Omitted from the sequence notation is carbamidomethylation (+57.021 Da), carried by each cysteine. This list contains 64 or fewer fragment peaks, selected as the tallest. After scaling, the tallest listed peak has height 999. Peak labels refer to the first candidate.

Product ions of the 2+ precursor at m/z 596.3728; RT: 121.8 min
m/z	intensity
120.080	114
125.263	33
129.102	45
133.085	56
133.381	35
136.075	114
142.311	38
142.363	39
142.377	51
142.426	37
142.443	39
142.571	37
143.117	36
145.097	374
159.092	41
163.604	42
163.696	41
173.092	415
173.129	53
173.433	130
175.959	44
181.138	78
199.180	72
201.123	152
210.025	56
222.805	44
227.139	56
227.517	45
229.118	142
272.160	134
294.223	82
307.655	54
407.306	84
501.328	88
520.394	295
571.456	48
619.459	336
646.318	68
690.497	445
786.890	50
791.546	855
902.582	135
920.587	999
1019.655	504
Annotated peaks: 181.138: y(1); 294.223: y(2); 407.306: y(3); 520.394: y(4); 619.459: y(5); 690.497: y(6); 791.546: y(7); 920.587: y(8); 1019.655: y(9); 173.092: b(2); 272.160: b(3); 902.582: y(8)-H2O; 501.328: y(9)-H2O^2+; 145.097: a(2); 201.123: internal VE-CO; 229.118: internal VE
Best hit: TAVETAVLLLR[Label:13C(6)] (0.99)
Chemical formula: C47[13C]6H96N14O16 | Calculated mass: 1190.7330 Da | Matched intensity: 77% | Bonds covered: 9 of 10 | Organism: Homo sapiens

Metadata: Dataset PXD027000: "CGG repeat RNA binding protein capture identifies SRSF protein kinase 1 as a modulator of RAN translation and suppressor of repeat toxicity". Species of origin: Homo sapiens. Sample details: strain: HEK293T; material: cells; extract: FLAG pull-down of PP7-tagged RNA. Proteins were digested with trypsin. Measured on Orbitrap Fusion (HCD).